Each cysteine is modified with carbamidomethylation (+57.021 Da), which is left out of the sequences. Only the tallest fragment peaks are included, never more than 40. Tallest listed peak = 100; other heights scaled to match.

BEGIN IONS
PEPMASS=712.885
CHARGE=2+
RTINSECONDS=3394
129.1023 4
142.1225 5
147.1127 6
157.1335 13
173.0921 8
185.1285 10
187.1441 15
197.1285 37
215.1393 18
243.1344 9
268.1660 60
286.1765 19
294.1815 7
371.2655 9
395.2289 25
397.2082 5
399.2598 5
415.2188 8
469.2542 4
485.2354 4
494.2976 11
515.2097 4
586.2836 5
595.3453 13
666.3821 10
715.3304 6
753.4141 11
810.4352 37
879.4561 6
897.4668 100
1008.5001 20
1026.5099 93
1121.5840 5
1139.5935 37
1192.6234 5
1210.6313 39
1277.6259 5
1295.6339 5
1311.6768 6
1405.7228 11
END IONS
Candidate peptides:
1. LTALESGSATVTFK 0.99
PTMs: none | Calculated monoisotopic mass: 1423.7559 Da | Share of listed intensity explained: 93% | Bond coverage: 13 of 13 | Order taken from the database: none
Annotated peaks: 897.4668 is y9 | 1026.5099 is y10 | 268.1660 is b3-H2O | 1210.6313 is y12 | 1139.5935 is y11 | 810.4352 is y8 | 197.1285 is b2-H2O | 395.2289 is y3 | 1008.5001 is y10-H2O | 286.1765 is b3 | 215.1393 is b2 | 187.1441 is a2 | 595.3453 is y5 | 157.1335 is internal AL-CO | 753.4141 is y7 | 494.2976 is y4 | 185.1285 is internal AL | 666.3821 is y6 | 243.1344 is internal LE | 371.2655 is a4 | 415.2188 is internal TALE | 173.0921 is internal TA | 294.1815 is y2 | 879.4561 is y9-H2O | 1311.6768 is y13 | 147.1127 is y1 | 1121.5840 is y11-H2O | 1192.6234 is y12-H2O | 399.2598 is b4 | 397.2082 is y8-NH3^2+ | 129.1023 is y1-H2O

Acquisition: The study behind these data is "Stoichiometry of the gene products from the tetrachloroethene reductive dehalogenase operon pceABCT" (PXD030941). The sample was digested using trypsin. Source instrument: Orbitrap Exploris 480.